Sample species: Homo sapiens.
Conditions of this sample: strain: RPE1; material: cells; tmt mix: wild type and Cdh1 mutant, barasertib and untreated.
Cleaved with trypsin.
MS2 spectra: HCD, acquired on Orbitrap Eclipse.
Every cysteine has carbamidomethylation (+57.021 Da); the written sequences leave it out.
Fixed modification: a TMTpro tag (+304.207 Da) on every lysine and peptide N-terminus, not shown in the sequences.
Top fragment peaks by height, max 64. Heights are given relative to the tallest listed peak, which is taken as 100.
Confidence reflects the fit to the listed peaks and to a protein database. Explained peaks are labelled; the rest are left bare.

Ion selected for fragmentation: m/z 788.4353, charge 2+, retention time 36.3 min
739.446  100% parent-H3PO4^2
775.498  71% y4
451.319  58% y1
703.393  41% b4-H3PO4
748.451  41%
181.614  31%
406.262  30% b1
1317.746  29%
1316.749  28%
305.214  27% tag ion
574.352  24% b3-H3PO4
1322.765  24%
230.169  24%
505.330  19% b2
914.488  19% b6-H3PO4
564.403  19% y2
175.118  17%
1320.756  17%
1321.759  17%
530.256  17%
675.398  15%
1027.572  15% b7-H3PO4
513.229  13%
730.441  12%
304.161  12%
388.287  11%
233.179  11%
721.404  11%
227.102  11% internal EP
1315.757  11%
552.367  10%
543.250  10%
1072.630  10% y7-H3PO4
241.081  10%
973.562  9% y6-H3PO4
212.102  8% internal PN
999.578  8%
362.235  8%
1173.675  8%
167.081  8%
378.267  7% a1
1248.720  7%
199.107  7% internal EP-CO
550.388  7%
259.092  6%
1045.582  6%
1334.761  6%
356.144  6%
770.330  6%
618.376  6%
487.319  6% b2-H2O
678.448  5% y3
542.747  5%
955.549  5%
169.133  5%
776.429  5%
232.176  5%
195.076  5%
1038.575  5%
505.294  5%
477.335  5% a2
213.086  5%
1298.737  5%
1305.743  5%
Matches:
  TVS[Phospho]EPNLK (confident)
Modified residues: phosphorylation on S3; Chemical formula: C54[13C]14H117N12[15N]4O23P; Theoretical neutral mass: 1574.8566 Da; Precursor mass error: -0.4 ppm; Explained intensity: 49%; Protein match: Histone deacetylase 7 (HDAC7, Q8WUI4); Species: Homo sapiens; Measured neutral mass: 1574.856 Da